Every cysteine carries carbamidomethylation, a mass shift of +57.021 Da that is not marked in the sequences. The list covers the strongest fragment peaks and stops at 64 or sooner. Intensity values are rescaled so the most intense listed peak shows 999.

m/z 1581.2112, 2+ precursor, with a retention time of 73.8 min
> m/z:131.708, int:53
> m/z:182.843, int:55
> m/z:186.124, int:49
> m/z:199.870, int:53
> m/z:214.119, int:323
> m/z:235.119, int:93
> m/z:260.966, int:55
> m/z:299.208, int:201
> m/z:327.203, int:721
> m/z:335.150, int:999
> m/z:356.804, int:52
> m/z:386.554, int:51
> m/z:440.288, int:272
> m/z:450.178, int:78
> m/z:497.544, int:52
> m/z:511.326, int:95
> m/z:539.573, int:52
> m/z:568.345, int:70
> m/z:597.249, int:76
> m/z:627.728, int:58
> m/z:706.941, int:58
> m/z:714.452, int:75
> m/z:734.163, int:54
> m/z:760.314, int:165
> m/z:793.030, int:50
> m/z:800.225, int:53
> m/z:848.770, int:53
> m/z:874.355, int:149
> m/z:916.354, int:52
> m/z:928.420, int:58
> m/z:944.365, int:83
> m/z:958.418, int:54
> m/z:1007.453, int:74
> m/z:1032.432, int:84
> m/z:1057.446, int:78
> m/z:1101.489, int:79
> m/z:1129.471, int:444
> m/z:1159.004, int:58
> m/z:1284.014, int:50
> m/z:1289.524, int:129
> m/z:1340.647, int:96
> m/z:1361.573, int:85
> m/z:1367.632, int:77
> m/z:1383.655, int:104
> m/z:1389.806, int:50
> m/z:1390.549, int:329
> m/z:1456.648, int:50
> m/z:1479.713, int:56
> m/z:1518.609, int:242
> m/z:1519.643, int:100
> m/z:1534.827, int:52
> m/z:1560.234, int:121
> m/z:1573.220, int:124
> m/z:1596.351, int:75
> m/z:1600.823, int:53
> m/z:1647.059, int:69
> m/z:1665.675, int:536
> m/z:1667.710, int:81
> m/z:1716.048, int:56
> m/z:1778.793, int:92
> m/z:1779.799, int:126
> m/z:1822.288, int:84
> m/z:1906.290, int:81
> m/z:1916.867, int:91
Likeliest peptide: [Carbamyl]-GLLIAGYDDMGPHIFQTCPSANYFDCR
How sure: 90%
Formula: C138H201N37O43S3
Explained intensity: 68%
Protein match: Proteasome subunit alpha type-1 (PSMA1, P25786)
Order not shown by the fragments: G1-L2, Y7-P12, S20-A21, C26-R27
Fragment matches:
> m/z:131.708, int:53, id:unassigned
> m/z:182.843, int:55, id:unassigned
> m/z:186.124, int:49, id:a2
> m/z:199.870, int:53, id:unassigned
> m/z:214.119, int:323, id:b2
> m/z:235.119, int:93, id:PH internal
> m/z:260.966, int:55, id:unassigned
> m/z:299.208, int:201, id:a3
> m/z:327.203, int:721, id:b3
> m/z:335.150, int:999, id:y2
> m/z:356.804, int:52, id:unassigned
> m/z:386.554, int:51, id:unassigned
> m/z:440.288, int:272, id:b4
> m/z:450.178, int:78, id:y3
> m/z:497.544, int:52, id:unassigned
> m/z:511.326, int:95, id:b5
> m/z:539.573, int:52, id:unassigned
> m/z:568.345, int:70, id:b6
> m/z:597.249, int:76, id:y4
> m/z:627.728, int:58, id:unassigned
> m/z:706.941, int:58, id:unassigned
> m/z:714.452, int:75, id:unassigned
> m/z:734.163, int:54, id:unassigned
> m/z:760.314, int:165, id:y5
> m/z:793.030, int:50, id:unassigned
> m/z:800.225, int:53, id:unassigned
> m/z:848.770, int:53, id:unassigned
> m/z:874.355, int:149, id:y6
> m/z:916.354, int:52, id:unassigned
> m/z:928.420, int:58, id:b17-NH3^2+
> m/z:944.365, int:83, id:unassigned
> m/z:958.418, int:54, id:y15^2+
> m/z:1007.453, int:74, id:unassigned
> m/z:1032.432, int:84, id:y8
> m/z:1057.446, int:78, id:unassigned
> m/z:1101.489, int:79, id:unassigned
> m/z:1129.471, int:444, id:y9
> m/z:1159.004, int:58, id:unassigned
> m/z:1284.014, int:50, id:unassigned
> m/z:1289.524, int:129, id:y10
> m/z:1340.647, int:96, id:unassigned
> m/z:1361.573, int:85, id:y23^2+
> m/z:1367.632, int:77, id:unassigned
> m/z:1383.655, int:104, id:b13
> m/z:1389.806, int:50, id:unassigned
> m/z:1390.549, int:329, id:y11
> m/z:1456.648, int:50, id:unassigned
> m/z:1479.713, int:56, id:unassigned
> m/z:1518.609, int:242, id:y12
> m/z:1519.643, int:100, id:unassigned
> m/z:1534.827, int:52, id:unassigned
> m/z:1560.234, int:121, id:unassigned
> m/z:1573.220, int:124, id:unassigned
> m/z:1596.351, int:75, id:unassigned
> m/z:1600.823, int:53, id:unassigned
> m/z:1647.059, int:69, id:unassigned
> m/z:1665.675, int:536, id:y13
> m/z:1667.710, int:81, id:unassigned
> m/z:1716.048, int:56, id:unassigned
> m/z:1778.793, int:92, id:y14
> m/z:1779.799, int:126, id:y14 isotope
> m/z:1822.288, int:84, id:unassigned
> m/z:1906.290, int:81, id:unassigned
> m/z:1916.867, int:91, id:unassigned

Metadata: Origin (species): Homo sapiens. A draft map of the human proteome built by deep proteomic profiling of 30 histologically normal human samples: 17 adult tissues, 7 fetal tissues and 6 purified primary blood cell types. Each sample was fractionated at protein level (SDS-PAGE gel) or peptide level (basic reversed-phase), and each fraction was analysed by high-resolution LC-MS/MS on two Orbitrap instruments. Sample details: clinical group: histologically normal; time: adult; material: monocytes; extract: basic reversed-phase peptide fractionation; method: basic reversed-phase fractionation, LTQ Orbitrap Elite; fraction: 02. Spectra were acquired by HCD fragmentation.